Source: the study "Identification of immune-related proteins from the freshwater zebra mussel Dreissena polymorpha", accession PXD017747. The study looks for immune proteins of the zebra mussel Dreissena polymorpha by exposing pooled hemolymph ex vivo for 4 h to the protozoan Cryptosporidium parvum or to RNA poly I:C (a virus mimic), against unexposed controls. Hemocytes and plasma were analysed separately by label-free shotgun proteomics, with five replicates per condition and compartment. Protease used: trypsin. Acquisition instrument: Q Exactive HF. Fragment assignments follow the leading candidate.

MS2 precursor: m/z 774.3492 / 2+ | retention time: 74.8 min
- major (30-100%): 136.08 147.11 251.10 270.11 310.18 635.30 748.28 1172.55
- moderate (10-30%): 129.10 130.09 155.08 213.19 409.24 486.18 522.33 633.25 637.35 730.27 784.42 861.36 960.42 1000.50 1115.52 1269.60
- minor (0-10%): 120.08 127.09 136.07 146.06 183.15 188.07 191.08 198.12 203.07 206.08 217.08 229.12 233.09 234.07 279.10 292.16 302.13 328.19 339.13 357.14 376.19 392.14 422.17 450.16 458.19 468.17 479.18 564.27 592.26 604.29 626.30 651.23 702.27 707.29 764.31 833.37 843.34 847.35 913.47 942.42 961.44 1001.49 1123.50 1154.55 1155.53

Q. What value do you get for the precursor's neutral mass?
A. Multiplying (m/z − 1.00728) by 2 gives a neutral mass of 1546.684 Da.

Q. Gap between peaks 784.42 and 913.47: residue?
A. Taking the difference yields 129.05, in agreement with glutamate (E), residue mass 129.04.

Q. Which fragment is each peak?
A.
ion	m/z
y1 +K	147.11
y2 +Y	310.18
y3 +V	409.24
y4 +I	522.33
y5 +D	637.35
y6 +F	784.42
y7 +E	913.47
y8 +S	1000.50
y9 +D	1115.52
y10 +G	1172.55
y11 +P	1269.60
y11^2	635.30
b2 +DY	279.10
y1-H2O	129.10
y1-NH3	130.09
y2-H2O	292.16
y10-NH3	1155.53
y11-H2O^2	626.30
a2	251.10
internal PG-CO	127.09
internal PG	155.08
internal DS	203.07
internal SE	217.08
internal DI	229.12
internal PGD	270.11
internal DIV	328.19
internal PGDS	357.14
internal FDI	376.19
internal DSEF	479.18
internal PGDSE	486.18
internal PGDSEF	633.25
imm F	120.08
imm Y	136.08

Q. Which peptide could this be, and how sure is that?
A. DYPGDSEFDIVYK
Match confidence: 0.99
Alternative assignments: none in contention

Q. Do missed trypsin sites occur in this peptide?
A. No missed sites.

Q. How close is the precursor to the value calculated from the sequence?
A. Calc. m/z 774.3487, error +0.7 ppm.

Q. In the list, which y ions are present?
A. y1, y2, y3, y4, y5, y6, y7, y8, y9, y10 and y11.